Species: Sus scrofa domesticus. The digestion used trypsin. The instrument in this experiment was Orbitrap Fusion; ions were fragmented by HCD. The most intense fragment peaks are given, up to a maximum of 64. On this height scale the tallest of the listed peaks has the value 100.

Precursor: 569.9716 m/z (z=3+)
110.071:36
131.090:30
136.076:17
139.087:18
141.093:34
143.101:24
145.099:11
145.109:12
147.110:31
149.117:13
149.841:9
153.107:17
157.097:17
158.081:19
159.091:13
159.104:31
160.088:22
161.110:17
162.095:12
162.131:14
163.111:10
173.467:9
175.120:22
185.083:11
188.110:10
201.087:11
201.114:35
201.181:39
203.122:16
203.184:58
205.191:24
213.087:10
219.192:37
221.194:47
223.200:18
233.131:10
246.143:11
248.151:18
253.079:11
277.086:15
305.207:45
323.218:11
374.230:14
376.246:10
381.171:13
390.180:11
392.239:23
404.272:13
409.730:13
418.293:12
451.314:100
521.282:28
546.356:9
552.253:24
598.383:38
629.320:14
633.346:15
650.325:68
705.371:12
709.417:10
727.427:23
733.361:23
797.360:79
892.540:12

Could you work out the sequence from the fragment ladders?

Converting the precursor at m/z 569.9716 (3+) to neutral mass gives 1706.893 Da.

y series, read from the C-terminus, starting from water plus a proton (19.018):
y1 451.314: +432.296 = K(+304.21)
y2 598.383: +147.069 = F
y3 727.427: +129.044 = E
From the final y ion to the full peptide (MH+): 980.47 = residues not identified by this step

Here is the b series, read from the N-terminus and starting from a proton (1.007):
b1 392.239: +391.232 = S with the terminal +304.21
b2 521.282: +129.043 = E
b3 650.325: +129.043 = E
b4 797.360: +147.035 = M(+15.99)

Between the cleavages of b 797.360 and y 727.427, by the precursor mass: 184.12 = perhaps A + L/I (order unknown)

Together the steps give [iTRAQ8plex]-SEEM[Oxidation]{184.12}EFK[iTRAQ8plex], with each open stretch written as its mass.

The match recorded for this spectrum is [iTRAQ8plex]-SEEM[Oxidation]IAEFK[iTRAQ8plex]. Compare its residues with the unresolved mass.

IA weighs 184.121, for the gap of 184.12.
Total: 1706.901 Da calculated, 1706.893 Da from the precursor.

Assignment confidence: 0.99
Matched peaks:
* 451.314 = y1
* 797.360 = b4
* 650.325 = b3
* 598.383 = y2
* 521.282 = b2
* 392.239 = b1
* 727.427 = y3
* 733.361 = b4-CH4SO
* 709.417 = y3-H2O